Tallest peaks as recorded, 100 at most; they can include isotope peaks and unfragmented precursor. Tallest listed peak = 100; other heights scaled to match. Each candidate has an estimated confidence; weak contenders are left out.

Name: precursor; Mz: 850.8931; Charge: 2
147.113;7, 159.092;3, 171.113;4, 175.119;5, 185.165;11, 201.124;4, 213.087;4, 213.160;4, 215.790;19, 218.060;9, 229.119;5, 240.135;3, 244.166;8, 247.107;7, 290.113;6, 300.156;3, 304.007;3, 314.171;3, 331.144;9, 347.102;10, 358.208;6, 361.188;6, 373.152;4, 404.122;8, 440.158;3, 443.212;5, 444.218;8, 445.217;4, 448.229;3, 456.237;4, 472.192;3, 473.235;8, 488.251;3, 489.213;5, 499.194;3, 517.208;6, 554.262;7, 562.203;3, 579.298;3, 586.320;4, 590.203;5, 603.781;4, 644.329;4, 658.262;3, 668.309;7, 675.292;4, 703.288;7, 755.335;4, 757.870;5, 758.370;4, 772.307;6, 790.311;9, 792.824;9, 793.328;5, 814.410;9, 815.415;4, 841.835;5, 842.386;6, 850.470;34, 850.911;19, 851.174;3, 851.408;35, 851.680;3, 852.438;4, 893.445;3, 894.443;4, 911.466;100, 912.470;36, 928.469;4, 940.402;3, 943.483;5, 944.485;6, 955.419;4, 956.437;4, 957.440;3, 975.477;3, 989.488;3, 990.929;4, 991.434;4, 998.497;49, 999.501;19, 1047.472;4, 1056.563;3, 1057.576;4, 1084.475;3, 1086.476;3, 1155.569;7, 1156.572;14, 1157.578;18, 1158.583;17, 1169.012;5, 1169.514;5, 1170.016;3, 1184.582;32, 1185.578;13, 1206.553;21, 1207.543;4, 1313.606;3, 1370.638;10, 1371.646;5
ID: IGC(cam)GEWSPPMIDNPK (prob. 99%)
PTMs: carbamidomethylation on C3
Calculated mass: 1699.7698 Da
Precursor mass error: +1.1 ppm
Matched intensity: 51%
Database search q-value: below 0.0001
Peak assignments:
147.113  y1
244.166  y2
358.208  y3
473.235  y4
586.320  y5
814.410  y7
911.466  y8
456.237  y8^2
998.497  y9
1184.582  y10
1370.638  y12
171.113  b2
331.144  b3
517.208  b5
703.288  b6
790.311  b7
894.443  y8-NH3
499.194  b5-H2O
772.307  b7-H2O
489.213  a5
675.292  a6
842.386  precursor-NH3^2
201.124  int(ID-CO)
218.060  int(GC(cam))
229.119  int(ID)
347.102  int(C(cam)GE)
373.152  int(GEW)
404.122  int(GC(cam)GE)
554.262  int(PPMID)
668.309  int(PPMIDN)
159.092  Imm-W
815.415  y7+i
912.470  y8+i
999.501  y9+i
1185.578  y10+i
1371.646  y12+i

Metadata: Species of origin: Bos taurus. Enzyme used for proteolysis: trypsin. The fragmentation method was HCD, and the measurements were made on Q Exactive.